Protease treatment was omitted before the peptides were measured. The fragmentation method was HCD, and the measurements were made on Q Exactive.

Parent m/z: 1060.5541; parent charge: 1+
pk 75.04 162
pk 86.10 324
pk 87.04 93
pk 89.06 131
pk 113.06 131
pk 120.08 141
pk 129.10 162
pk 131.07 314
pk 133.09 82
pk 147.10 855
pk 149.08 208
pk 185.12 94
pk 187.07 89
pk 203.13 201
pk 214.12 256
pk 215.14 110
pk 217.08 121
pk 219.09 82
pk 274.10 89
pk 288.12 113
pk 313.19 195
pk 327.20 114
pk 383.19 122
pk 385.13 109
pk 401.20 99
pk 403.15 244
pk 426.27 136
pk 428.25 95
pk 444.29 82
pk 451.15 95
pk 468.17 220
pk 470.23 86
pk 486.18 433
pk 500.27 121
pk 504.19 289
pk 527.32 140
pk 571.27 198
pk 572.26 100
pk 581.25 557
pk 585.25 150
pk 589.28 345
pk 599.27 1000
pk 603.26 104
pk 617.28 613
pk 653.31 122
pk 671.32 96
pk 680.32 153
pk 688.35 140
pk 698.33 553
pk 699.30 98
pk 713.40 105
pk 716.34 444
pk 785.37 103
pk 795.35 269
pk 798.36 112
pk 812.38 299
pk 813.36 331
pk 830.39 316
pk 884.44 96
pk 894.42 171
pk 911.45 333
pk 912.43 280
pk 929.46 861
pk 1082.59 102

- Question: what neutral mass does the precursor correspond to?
  A neutral mass of 1059.547 Da follows from (m/z − 1.00728) × 1.

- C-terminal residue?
  Leucine or isoleucine, symbol L/I.

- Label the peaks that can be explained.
  444.29  y4
217.08  b2
274.10  b3
403.15  b4
504.19  b5
617.28  b6
716.34  b7
830.39  b8
929.46  b9
327.20  y3-H2O
426.27  y4-H2O
486.18  b5-H2O
599.27  b6-H2O
698.33  b7-H2O
812.38  b8-H2O
813.36  b8-NH3
911.45  b9-H2O
912.43  b9-NH3
589.28  a6
688.35  a7
187.07  int EG
214.12  int VN
215.14  int TI
288.12  int GET
313.19  int VNV
401.20  int GETI
428.25  int TIVN
86.10  imm L/I

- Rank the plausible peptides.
  SEGETIVNVL (confidence 99%)

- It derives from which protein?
  Disco-interacting protein 2 homolog B (DIP2B, Q9P265), residues 550 to 559.